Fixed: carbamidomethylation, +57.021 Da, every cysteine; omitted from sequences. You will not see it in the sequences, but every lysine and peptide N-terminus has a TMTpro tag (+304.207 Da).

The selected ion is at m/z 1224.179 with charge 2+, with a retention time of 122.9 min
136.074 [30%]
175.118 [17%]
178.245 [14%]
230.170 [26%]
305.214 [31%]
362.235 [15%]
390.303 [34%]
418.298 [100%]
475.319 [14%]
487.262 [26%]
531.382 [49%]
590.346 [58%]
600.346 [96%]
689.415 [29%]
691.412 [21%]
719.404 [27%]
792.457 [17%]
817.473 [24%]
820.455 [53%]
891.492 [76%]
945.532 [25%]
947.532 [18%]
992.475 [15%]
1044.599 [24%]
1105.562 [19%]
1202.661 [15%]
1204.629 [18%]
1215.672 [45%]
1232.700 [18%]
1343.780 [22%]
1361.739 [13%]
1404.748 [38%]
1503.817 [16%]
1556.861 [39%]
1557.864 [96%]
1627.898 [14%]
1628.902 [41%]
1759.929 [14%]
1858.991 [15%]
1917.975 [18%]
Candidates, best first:
  ILCEAPVESVVQVSGTVISR, 0.90
Modified residues: only the fixed ones
Formula: C100[13C]7H184N26[15N]2O34S
Theoretical neutral mass: 2446.3426 Da
Share of listed intensity explained: 41%
Protein match: Aspartate--tRNA ligase, mitochondrial (DARS2, Q6PI48)
Species: Homo sapiens
Peaks accounted for: 418.298 (b1); 891.492 (b5); 820.455 (b4); 531.382 (b2); 1215.672 (p-NH3 2+); 1556.861 (y15); 390.303 (a1); 305.214 (tag ion); 719.404 (y7); 691.412 (b3); 792.457 (a4); 175.118 (y1); 1627.898 (y16)

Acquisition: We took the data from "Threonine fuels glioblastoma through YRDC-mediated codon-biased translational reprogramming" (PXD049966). In terms of species, the sample is from Homo sapiens. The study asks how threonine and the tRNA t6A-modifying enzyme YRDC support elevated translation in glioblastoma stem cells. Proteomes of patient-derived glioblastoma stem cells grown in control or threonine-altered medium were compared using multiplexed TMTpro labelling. Sample conditions: strain: GSC456; material: glioblastoma stem cells; health: glioblastoma; fraction: 04. Protease for the digest: trypsin. Peptides were fragmented with HCD and the spectra were recorded on Orbitrap Fusion Lumos.